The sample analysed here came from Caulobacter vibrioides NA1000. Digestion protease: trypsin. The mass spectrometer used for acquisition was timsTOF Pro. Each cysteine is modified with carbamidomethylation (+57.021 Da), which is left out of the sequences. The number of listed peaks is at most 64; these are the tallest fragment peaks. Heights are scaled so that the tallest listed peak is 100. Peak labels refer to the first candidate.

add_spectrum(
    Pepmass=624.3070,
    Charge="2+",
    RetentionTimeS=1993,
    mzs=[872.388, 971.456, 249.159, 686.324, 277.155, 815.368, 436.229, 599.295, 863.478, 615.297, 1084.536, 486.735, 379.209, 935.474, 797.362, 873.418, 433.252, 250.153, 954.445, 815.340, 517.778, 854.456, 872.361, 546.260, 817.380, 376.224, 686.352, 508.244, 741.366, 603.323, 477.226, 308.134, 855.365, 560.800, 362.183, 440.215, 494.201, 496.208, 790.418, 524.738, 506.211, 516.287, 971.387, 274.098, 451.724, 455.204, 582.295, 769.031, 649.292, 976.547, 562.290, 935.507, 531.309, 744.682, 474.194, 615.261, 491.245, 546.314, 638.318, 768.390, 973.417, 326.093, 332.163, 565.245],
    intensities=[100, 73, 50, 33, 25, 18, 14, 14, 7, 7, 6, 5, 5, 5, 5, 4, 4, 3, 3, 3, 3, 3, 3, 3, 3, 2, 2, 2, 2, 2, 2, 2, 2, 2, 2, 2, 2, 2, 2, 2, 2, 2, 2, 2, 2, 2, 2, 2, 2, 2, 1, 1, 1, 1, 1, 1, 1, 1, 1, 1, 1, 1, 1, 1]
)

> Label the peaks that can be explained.
y8	872.388
y9	971.456
a2	249.159
y6	686.324
b2	277.155
y7	815.368
y4	436.229
y5	599.295
precursor-H2O(2+)	615.297
y10	1084.536
y3	379.209
y7-H2O	797.362
b3	376.224
y9-H2O(2+)	477.226
y8-NH3	855.365
y3-NH3	362.183
b5	562.290

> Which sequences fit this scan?
YLVGESYGGFR
Reliability: 99%
Other candidates: none

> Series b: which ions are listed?
b2, b3 and b5.

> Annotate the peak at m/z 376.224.
The m/z 376.224 peak is b3, meaning the first 3 residues (YLV), charge 1+.

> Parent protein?
Carboxypeptidase S1 (CCNA_03531, A0A0H3CDB9), residues 211 to 221.

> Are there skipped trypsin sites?
None.